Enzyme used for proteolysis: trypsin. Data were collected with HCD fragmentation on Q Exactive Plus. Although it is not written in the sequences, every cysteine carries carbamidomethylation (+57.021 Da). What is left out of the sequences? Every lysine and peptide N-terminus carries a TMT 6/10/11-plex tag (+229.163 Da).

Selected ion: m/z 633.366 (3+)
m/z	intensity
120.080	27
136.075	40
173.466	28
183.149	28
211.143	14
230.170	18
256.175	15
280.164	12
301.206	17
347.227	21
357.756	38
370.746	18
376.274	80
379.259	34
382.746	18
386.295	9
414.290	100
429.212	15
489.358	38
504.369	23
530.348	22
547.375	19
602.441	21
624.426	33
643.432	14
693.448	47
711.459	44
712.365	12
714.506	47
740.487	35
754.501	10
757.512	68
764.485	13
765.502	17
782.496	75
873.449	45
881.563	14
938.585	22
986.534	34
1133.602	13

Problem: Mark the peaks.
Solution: 120.080 [imm F], 136.075 [imm Y], 230.170 [cleaved tag], 376.274 [y1], 489.358 [y2], 530.348 [a3], 602.441 [y3], 765.502 [y4], 873.449 [b6], 986.534 [b7], 1133.602 [b8]

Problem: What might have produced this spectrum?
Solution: TINEEGLFYLIK [90%]

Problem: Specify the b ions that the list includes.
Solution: b6, b7 and b8.

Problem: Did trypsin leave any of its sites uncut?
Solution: None were missed.

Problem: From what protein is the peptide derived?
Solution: Replication factor C subunit 1 (CTHT_0013800, G0S1J3, Chaetomium thermophilum), residues 366 to 377.